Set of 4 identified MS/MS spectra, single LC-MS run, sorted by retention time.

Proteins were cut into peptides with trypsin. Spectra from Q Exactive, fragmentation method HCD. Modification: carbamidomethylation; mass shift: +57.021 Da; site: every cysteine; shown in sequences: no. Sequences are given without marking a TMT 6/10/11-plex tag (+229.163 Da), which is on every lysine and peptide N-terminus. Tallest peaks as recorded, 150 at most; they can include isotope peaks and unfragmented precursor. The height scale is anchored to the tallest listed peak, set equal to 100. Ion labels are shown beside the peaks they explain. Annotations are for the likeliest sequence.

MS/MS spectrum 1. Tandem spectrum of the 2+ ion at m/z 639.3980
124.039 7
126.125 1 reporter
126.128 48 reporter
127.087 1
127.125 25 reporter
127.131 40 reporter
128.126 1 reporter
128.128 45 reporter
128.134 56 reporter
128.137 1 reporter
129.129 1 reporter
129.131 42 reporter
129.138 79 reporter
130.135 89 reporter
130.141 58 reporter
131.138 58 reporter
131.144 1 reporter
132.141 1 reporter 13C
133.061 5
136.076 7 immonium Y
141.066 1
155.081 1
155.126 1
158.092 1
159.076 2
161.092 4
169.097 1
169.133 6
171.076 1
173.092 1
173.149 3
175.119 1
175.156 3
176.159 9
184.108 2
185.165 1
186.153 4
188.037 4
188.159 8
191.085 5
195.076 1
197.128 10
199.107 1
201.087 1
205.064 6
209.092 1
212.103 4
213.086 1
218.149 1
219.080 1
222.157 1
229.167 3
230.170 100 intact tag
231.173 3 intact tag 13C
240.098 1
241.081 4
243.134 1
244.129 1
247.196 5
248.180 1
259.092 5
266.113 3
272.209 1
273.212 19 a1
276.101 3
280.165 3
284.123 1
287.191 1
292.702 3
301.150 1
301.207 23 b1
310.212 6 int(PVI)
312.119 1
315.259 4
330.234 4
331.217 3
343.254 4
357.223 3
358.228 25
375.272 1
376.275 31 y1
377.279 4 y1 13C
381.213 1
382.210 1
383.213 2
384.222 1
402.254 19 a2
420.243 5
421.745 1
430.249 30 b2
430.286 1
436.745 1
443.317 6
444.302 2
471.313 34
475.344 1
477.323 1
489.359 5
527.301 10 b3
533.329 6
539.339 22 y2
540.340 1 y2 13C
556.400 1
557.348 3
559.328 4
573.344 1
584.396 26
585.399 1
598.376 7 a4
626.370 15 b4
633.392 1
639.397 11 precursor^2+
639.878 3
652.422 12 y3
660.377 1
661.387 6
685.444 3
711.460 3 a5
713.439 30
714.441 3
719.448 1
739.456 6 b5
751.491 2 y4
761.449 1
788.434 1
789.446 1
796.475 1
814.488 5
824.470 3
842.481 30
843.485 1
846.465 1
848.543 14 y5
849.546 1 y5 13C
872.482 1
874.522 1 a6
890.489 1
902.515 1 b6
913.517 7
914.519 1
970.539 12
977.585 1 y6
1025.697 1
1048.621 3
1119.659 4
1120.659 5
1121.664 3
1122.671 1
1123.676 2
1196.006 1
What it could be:
1. AEPVIYK, probability 0.98
Elemental formula: C55[13C]8H102N10[15N]2O15
Mass error: +1.4 ppm
Share of listed intensity explained: 68%
Cleavages seen: 6 of 6
Precursor neutral mass: 1276.781 Da
Order taken from the database: none

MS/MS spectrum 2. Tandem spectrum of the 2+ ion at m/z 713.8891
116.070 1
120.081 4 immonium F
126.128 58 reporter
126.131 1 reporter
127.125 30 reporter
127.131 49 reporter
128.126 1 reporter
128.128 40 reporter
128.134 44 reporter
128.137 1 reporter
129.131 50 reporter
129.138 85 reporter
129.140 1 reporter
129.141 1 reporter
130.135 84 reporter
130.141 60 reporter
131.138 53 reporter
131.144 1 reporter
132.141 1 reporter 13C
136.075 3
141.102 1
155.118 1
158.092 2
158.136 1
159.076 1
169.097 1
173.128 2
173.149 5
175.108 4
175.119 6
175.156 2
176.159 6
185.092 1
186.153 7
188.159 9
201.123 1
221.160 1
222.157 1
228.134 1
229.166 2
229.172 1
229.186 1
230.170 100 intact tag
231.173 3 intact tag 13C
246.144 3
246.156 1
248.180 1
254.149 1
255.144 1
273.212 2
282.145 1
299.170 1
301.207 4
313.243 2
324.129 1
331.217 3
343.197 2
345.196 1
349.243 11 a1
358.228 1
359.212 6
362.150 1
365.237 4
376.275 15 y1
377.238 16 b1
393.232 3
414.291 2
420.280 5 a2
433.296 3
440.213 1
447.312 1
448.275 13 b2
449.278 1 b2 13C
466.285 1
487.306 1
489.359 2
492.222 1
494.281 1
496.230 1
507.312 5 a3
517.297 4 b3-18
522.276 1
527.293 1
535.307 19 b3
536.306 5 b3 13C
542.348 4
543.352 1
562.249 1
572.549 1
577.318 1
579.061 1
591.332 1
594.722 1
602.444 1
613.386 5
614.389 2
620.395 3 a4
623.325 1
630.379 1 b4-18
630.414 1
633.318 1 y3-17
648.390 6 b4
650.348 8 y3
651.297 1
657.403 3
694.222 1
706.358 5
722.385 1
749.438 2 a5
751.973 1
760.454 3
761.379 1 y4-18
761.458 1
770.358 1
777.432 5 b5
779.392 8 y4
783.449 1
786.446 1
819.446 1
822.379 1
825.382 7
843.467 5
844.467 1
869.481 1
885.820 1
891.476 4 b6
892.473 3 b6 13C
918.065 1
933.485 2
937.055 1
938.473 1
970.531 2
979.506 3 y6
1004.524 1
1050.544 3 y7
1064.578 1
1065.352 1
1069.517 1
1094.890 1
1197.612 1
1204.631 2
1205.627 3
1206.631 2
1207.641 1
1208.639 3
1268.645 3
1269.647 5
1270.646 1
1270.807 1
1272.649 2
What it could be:
1. FASIENCK, probability 0.99
Elemental formula: C57[13C]8H105N13[15N]2O18S
Mass error: -3.9 ppm
Share of listed intensity explained: 81%
Cleavages seen: 7 of 7
Precursor neutral mass: 1425.764 Da
Order taken from the database: none

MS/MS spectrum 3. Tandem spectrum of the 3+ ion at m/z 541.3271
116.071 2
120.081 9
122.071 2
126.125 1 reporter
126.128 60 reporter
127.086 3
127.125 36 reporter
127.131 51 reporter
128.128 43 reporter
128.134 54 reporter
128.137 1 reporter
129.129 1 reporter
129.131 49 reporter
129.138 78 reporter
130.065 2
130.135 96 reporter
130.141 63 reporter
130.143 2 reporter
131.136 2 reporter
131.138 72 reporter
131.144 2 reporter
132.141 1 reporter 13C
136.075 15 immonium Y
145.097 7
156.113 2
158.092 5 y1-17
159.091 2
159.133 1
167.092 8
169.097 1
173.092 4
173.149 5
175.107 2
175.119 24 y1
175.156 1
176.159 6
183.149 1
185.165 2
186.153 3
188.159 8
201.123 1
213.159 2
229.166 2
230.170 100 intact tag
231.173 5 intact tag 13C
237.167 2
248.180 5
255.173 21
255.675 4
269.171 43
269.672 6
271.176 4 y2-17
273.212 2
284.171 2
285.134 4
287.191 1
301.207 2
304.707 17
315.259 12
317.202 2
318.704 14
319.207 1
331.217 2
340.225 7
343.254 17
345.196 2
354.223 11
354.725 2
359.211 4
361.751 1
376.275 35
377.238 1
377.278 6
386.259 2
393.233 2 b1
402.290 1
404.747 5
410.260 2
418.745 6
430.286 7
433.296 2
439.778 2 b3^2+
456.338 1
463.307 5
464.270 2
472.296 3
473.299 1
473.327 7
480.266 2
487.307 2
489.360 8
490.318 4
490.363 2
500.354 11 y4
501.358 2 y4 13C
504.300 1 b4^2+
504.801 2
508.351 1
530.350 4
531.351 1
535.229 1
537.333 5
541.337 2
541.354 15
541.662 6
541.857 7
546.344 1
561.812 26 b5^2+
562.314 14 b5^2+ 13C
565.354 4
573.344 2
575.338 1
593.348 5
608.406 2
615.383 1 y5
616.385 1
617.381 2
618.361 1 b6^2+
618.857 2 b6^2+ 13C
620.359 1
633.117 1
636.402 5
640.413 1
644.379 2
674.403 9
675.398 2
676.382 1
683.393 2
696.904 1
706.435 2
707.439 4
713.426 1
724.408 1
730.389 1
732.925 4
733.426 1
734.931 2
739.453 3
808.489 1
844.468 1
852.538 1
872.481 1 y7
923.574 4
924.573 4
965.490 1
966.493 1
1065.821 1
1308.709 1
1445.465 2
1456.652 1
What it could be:
1. YKQEDIVLR, probability 0.98
Elemental formula: C68[13C]8H126N16[15N]2O20
Mass error: -0.6 ppm
Share of listed intensity explained: 63%
Cleavages seen: 7 of 8
Precursor neutral mass: 1620.959 Da
Order taken from the database: V7-L8

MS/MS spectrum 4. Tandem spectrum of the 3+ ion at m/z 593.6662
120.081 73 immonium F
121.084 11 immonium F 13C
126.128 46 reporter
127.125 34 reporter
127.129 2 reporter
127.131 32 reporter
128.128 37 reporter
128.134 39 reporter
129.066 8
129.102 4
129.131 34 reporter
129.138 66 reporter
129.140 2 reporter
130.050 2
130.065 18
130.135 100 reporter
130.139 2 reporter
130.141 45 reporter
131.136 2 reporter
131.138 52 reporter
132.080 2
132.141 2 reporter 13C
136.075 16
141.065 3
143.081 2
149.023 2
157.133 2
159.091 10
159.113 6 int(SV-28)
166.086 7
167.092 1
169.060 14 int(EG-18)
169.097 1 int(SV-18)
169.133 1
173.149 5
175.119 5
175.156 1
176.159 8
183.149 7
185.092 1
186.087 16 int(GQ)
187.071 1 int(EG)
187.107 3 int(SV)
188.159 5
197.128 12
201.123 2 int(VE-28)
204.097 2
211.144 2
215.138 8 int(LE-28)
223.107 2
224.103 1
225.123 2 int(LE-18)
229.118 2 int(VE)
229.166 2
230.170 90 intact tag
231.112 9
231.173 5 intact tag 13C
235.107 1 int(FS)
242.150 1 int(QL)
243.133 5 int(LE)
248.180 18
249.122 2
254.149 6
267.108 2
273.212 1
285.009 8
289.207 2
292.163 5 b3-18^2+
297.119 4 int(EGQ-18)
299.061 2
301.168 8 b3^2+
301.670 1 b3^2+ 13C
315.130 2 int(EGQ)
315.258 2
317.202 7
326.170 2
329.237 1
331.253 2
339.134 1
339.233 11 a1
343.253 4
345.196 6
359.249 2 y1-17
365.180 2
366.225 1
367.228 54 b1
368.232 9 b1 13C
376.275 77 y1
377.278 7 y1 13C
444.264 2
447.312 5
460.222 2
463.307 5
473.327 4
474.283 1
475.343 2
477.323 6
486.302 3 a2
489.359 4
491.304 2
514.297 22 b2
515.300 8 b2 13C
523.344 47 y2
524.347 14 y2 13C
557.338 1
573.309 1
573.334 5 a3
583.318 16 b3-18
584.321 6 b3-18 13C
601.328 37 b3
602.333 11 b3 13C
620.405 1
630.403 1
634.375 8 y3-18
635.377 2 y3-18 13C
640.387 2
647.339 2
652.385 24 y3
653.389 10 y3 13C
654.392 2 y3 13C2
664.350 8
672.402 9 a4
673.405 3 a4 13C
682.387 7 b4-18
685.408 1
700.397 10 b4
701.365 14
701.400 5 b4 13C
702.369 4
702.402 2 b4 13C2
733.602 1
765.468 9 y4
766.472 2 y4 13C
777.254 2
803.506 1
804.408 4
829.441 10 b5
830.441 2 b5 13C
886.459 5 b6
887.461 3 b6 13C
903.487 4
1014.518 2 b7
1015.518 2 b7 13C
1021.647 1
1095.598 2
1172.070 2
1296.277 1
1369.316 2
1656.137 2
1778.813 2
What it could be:
1. HFSVEGQLEFK, probability 0.99
Elemental formula: C77[13C]8H129N17[15N]2O22
Mass error: -0.1 ppm
Share of listed intensity explained: 80%
Cleavages seen: 10 of 10
Precursor neutral mass: 1777.977 Da
Order taken from the database: none